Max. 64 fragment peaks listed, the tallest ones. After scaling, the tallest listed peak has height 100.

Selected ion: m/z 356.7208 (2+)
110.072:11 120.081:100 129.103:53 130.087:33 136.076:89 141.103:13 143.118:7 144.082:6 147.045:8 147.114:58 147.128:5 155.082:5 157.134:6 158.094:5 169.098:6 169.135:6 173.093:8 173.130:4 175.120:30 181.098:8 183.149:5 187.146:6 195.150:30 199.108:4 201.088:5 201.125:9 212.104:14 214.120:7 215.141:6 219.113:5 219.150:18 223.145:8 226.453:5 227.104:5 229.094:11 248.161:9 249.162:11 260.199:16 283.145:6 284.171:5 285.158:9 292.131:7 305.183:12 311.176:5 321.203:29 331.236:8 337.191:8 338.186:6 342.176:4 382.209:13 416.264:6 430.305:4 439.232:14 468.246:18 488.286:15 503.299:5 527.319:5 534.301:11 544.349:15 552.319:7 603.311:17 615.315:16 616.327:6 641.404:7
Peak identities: y1 at 147.11 | y1-18 at 129.10 | y1-17 at 130.09 | y6^2 at 321.20 | y2 at 260.20 | y5 at 544.35 | b4 at 382.21 | a2 at 141.10 | internal NVA at 285.16 | y3 at 331.24 | y6 at 641.40 | b3 at 283.15 | b2 at 169.10 | y5-17 at 527.32 | y4 at 430.31
Call: APNVAIK
ID confidence: 0.99
Molecular formula: C32H57N9O9; Precursor mass error: -1.2 ppm; Share of listed intensity explained: 31%; Observed mass: 711.427 Da

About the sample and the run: Proteins were proteolysed with trypsin. The fragmentation method was HCD.